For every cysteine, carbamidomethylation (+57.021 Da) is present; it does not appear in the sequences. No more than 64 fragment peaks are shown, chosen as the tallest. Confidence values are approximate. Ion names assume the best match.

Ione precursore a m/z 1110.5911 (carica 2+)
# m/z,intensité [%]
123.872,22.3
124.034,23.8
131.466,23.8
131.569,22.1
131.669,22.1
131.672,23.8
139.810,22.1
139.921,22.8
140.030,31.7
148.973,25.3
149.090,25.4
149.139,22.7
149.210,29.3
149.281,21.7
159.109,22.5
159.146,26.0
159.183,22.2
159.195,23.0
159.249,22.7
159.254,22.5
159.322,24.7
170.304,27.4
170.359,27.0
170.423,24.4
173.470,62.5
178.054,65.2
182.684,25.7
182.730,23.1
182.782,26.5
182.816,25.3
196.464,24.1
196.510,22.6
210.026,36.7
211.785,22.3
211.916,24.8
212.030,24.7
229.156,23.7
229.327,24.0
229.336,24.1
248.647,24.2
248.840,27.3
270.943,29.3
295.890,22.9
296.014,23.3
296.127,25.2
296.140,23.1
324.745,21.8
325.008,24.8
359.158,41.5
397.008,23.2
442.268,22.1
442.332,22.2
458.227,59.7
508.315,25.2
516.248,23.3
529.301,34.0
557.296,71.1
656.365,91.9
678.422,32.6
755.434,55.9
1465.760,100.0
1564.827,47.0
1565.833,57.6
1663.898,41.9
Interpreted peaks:
359.158 → b3
442.268 → int. KDVV
458.227 → b4
508.315 → y4
529.301 → a5
557.296 → b5
656.365 → b6
678.422 → y6
755.434 → b7
1465.760 → y15
1564.827 → y16
1565.833 → y16 iso1
1663.898 → y17
Likeliest peptide: DKDVVVVGGGDSALTEGIFLTK
Assignment confidence: probable, 90%
Next best: none
Modifications: none | Theoretical neutral mass: 2219.1685 Da | Precursor error: -0.4 ppm | Explained intensity: 34% | Bonds covered: 7 of 21 | From protein: Thioredoxin reductase (trxB, Q1PXG5) | Protein positions: 144-165 | Protein's organism: Kuenenia stuttgartiensis | Observed mass: 2219.168 Da | Stretches of unproven order: D1-D3, G8-E16, G17-I18, F19-K22

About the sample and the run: The origin of the sample is Candidatus Kuenenia stuttgartensis. Experimental condition: run type: fraction series; strain: CSTR1; material: cell extract; extract: size exclusion fraction F17 (0.5 mL); fraction: F17. The peptides result from digestion with trypsin. Instrument: Orbitrap Fusion (fragmentation by HCD).